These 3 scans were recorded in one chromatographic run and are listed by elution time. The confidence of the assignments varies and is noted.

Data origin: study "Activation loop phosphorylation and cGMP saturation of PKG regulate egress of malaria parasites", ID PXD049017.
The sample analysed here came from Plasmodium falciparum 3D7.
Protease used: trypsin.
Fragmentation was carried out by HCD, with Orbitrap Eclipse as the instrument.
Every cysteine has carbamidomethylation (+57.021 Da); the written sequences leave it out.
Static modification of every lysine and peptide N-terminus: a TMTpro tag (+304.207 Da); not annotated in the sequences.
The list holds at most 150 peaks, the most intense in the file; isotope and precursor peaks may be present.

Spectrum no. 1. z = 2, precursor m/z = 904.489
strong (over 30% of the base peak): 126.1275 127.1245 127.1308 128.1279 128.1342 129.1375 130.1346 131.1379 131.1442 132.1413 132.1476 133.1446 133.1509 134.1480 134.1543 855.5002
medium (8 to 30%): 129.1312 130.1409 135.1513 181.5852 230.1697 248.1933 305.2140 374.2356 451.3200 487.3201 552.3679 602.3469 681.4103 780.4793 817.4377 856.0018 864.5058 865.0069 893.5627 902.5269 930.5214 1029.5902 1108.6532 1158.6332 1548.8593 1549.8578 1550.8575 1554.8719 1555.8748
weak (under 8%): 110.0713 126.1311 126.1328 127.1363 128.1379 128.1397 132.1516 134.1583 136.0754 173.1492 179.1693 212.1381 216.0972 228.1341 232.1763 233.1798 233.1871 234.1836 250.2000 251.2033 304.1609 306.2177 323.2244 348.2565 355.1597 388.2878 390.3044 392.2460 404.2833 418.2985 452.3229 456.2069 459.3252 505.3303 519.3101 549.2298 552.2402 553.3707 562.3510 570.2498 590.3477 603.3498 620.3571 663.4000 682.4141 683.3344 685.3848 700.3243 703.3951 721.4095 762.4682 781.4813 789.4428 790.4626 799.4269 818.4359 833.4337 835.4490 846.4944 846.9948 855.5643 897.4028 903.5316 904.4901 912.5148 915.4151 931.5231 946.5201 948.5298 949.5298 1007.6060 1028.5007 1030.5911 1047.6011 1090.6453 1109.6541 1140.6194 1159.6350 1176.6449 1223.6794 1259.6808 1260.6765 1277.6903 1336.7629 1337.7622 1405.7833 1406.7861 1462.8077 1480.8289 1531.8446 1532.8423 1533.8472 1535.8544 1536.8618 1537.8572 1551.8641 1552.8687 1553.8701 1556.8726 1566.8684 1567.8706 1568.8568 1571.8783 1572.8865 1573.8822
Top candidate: S[Phospho]IDTNIVETK (firm)
From protein: Uncharacterized protein (PF3D7_1117900, Q8III9) | Taxon: Plasmodium falciparum | Stretches of unproven order: none
Fragment annotation:
  126.1275 tag reporter
  126.1311 tag reporter
  126.1328 tag reporter
  127.1245 tag reporter
  127.1308 tag reporter
  127.1363 tag reporter
  128.1279 tag reporter
  128.1342 tag reporter
  128.1379 tag reporter
  128.1397 tag reporter
  129.1312 tag reporter
  129.1375 tag reporter
  130.1346 tag reporter
  130.1409 tag reporter
  131.1379 tag reporter
  131.1442 tag reporter
  132.1413 tag reporter
  132.1476 tag reporter
  132.1516 tag reporter
  133.1446 tag reporter
  133.1509 tag reporter
  134.1480 tag reporter
  134.1543 tag reporter
  134.1583 tag reporter
  135.1513 tag reporter
  216.0972 internal TN
  228.1341 internal NI
  305.2140 whole tag
  306.2177 whole tag iso1
  451.3200 y1
  452.3229 y1 iso1
  487.3201 b2-H3PO4
  552.3679 y2
  553.3707 y2 iso1
  602.3469 b3-H3PO4
  603.3498 b3-H3PO4 iso1
  663.4000 y3-H2O
  681.4103 y3
  682.4141 y3 iso1
  700.3243 b3
  703.3951 b4-H3PO4
  762.4682 y4-H2O
  780.4793 y4
  781.4813 y4 iso1
  817.4377 b5-H3PO4
  818.4359 b5-H3PO4 iso1
  855.5002 prec-H3PO4^2+
  856.0018 prec-H3PO4^2+ iso1
  893.5627 y5
  897.4028 b5-H2O
  904.4901 prec^2+
  915.4151 b5
  930.5214 b6-H3PO4
  931.5231 b6-H3PO4 iso1
  1007.6060 y6
  1028.5007 b6
  1029.5902 b7-H3PO4
  1030.5911 b7-H3PO4 iso1
  1090.6453 y7-H2O
  1108.6532 y7
  1109.6541 y7 iso1
  1158.6332 b8-H3PO4
  1159.6350 b8-H3PO4 iso1
  1223.6794 y8
  1259.6808 b9-H3PO4
  1260.6765 b9-H3PO4 iso1
  1336.7629 y9
  1337.7622 y9 iso1

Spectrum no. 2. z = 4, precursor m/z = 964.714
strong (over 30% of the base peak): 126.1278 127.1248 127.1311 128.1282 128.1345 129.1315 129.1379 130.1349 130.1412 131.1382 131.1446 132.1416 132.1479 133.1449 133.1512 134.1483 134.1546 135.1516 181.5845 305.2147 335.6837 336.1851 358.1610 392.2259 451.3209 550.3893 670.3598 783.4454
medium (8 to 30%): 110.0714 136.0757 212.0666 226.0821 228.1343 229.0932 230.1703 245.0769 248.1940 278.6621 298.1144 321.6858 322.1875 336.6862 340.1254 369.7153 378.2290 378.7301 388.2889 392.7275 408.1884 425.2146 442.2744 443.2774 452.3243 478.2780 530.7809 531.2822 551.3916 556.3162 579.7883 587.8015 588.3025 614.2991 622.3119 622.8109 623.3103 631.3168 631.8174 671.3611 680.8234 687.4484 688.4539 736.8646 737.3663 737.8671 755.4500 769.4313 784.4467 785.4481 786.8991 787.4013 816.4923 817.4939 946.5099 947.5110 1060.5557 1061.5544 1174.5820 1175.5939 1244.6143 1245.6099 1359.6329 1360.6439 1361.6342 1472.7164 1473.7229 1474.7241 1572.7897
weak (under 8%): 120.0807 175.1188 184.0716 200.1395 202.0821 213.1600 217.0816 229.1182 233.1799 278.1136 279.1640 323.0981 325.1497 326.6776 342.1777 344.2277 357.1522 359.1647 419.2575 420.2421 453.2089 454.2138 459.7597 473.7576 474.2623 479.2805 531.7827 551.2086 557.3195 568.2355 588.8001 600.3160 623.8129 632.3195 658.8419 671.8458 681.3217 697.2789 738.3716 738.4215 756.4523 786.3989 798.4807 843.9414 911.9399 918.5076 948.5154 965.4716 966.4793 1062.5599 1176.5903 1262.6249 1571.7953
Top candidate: HNNIYNNSVQNNIDEIVIDS[Phospho]DEDEHVK (firm)
From protein: JmjC domain-containing protein, putative (PF3D7_0809900, Q8IAT4) | Taxon: Plasmodium falciparum | Stretches of unproven order: V9-S20, D21-D23
Fragment annotation:
  110.0714 immonium H
  126.1278 tag reporter
  127.1248 tag reporter
  127.1311 tag reporter
  128.1282 tag reporter
  128.1345 tag reporter
  129.1315 tag reporter
  129.1379 tag reporter
  130.1349 tag reporter
  130.1412 tag reporter
  131.1382 tag reporter
  131.1446 tag reporter
  132.1416 tag reporter
  132.1479 tag reporter
  133.1449 tag reporter
  133.1512 tag reporter
  134.1483 tag reporter
  134.1546 tag reporter
  135.1516 tag reporter
  136.0757 immonium Y
  184.0716 internal NS-H2O
  200.1395 internal NI-CO
  202.0821 internal NS
  213.1600 internal IV
  217.0816 internal DE-CO
  228.1343 internal NI
  229.0932 internal NN
  229.1182 internal ID
  245.0769 internal DE
  278.1136 internal YN
  278.6621 b2^2+
  279.1640 b2^2+ iso1
  305.2147 whole tag
  326.6776 b3-H2O^2+
  335.6837 b3^2+
  336.1851 b3^2+ iso1
  336.6862 b3^2+ iso2
  342.1777 internal NNI
  344.2277 y3^2+
  357.1522 internal QNN
  358.1610 internal IDE
  359.1647 internal IDE iso1
  392.2259 b4^2+
  392.7275 b4^2+ iso1
  442.2744 b1
  443.2774 b1 iso1
  451.3209 y1
  452.3243 y1 iso1
  473.7576 b5^2+
  474.2623 b5^2+ iso1
  530.7809 b6^2+
  531.2822 b6^2+ iso1
  531.7827 b6^2+ iso2
  550.3893 y2
  551.3916 y2 iso1
  556.3162 b2
  557.3195 b2 iso1
  579.7883 y7-NH3^2+
  587.8015 b7^2+
  588.3025 y7^2+
  588.8001 y7^2+ iso1
  622.3119 b8-H2O^2+
  631.3168 b8^2+
  631.8174 b8^2+ iso1
  632.3195 b8^2+ iso2
  670.3598 b3
  671.3611 b3 iso1
  671.8458 b9-H2O^2+
  687.4484 y3
  688.4539 y3 iso1
  736.8646 y10-H3PO4^2+
  737.3663 y10-H3PO4^2+ iso1
  737.8671 y10-H3PO4^2+ iso2
  738.3716 y10-H3PO4^2+ iso3
  755.4500 a4
  756.4523 a4 iso1
  783.4454 b4
  784.4467 b4 iso1
  785.4481 b4 iso2
  786.3989 y11-H3PO4^2+
  798.4807 y4-H2O
  816.4923 y4
  918.5076 a5
  946.5099 b5
  947.5110 b5 iso1
  948.5154 b5 iso2
  1060.5557 b6
  1359.6329 y9-H3PO4
  1360.6439 y9-H3PO4 iso1
  1472.7164 y10-H3PO4
  1473.7229 y10-H3PO4 iso1
  1474.7241 y10-H3PO4 iso2
  1571.7953 y11-H3PO4
  1572.7897 y11-H3PO4 iso1

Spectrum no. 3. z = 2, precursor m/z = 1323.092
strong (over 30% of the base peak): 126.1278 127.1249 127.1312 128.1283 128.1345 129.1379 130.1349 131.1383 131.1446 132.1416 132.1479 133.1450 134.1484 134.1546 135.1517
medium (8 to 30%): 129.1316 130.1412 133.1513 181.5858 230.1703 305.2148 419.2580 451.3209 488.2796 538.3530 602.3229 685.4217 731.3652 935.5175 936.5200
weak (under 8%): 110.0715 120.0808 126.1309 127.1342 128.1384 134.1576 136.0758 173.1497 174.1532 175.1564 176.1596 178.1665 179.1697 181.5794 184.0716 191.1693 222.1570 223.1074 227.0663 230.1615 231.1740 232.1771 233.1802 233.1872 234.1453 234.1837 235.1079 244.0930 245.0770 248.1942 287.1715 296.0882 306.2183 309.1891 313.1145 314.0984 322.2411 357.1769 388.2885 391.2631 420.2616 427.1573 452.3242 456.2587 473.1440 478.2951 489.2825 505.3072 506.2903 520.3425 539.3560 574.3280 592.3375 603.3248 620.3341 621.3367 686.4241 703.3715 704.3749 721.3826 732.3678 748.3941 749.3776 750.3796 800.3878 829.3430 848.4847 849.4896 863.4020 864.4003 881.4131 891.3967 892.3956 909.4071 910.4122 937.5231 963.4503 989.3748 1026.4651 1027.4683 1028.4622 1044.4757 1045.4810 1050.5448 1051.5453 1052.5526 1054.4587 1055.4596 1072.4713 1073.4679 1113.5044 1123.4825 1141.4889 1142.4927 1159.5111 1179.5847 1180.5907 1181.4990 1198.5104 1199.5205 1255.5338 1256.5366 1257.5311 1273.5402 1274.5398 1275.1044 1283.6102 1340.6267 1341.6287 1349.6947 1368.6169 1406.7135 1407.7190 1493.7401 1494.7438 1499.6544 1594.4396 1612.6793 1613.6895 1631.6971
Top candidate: NS[Phospho]NECYSGGIEDSYFSK (fair); else NSNECYS[Phospho]GGIEDSYFSK (speculative)
The doubt is over which residue is modified.
From protein: Ubiquitin-like protein, putative (PF3D7_0922100, Q8I2T2) | Taxon: Plasmodium falciparum
Fragment annotation, taking the likeliest candidate:
  120.0808 immonium F
  126.1278 tag reporter
  126.1309 tag reporter
  127.1249 tag reporter
  127.1312 tag reporter
  127.1342 tag reporter
  128.1283 tag reporter
  128.1345 tag reporter
  128.1384 tag reporter
  129.1316 tag reporter
  129.1379 tag reporter
  130.1349 tag reporter
  130.1412 tag reporter
  131.1383 tag reporter
  131.1446 tag reporter
  132.1416 tag reporter
  132.1479 tag reporter
  133.1450 tag reporter
  133.1513 tag reporter
  134.1484 tag reporter
  134.1546 tag reporter
  134.1576 tag reporter
  135.1517 tag reporter
  136.0758 immonium Y
  227.0663 internal ED-H2O
  235.1079 internal FS
  244.0930 internal NE
  245.0770 internal ED
  305.2148 whole tag
  306.2183 whole tag iso1
  357.1769 internal GGIE
  391.2631 a1
  419.2580 b1
  420.2616 b1 iso1
  451.3209 y1
  452.3242 y1 iso1
  488.2796 b2-H3PO4
  489.2825 b2-H3PO4 iso1
  520.3425 y2-H2O
  538.3530 y2
  539.3560 y2 iso1
  602.3229 b3-H3PO4
  603.3248 b3-H3PO4 iso1
  685.4217 y3
  686.4241 y3 iso1
  731.3652 b4-H3PO4
  732.3678 b4-H3PO4 iso1
  829.3430 b4
  848.4847 y4
  849.4896 y4 iso1
  891.3967 b5-H3PO4
  892.3956 b5-H3PO4 iso1
  935.5175 y5
  936.5200 y5 iso1
  937.5231 y5 iso2
  989.3748 b5
  1050.5448 y6
  1051.5453 y6 iso1
  1052.5526 y6 iso2
  1054.4587 b6-H3PO4
  1055.4596 b6-H3PO4 iso1
  1141.4889 b7-H3PO4
  1142.4927 b7-H3PO4 iso1
  1179.5847 y7
  1198.5104 b8-H3PO4
  1199.5205 b8-H3PO4 iso1
  1255.5338 b9-H3PO4
  1349.6947 y9
  1368.6169 b10-H3PO4
  1406.7135 y10
  1407.7190 y10 iso1
  1493.7401 y11
  1494.7438 y11 iso1
  1612.6793 b12-H3PO4
  1613.6895 b12-H3PO4 iso1